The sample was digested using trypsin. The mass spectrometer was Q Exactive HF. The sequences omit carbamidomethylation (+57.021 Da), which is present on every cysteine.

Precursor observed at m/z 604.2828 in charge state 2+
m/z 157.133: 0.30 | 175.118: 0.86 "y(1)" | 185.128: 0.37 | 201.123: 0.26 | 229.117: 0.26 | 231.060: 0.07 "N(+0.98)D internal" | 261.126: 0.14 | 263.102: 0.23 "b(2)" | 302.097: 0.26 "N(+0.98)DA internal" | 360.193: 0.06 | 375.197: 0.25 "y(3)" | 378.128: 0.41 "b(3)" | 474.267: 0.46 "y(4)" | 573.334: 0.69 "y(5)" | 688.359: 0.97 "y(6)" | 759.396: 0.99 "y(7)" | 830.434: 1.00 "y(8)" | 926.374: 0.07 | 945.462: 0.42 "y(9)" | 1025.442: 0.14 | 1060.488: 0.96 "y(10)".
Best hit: FN(+0.98)DAADVVAER - 99%
Molecular formula: C51H78N14O20
Theoretical neutral mass: 1206.5517 Da
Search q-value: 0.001
Measured neutral mass: 1206.551 Da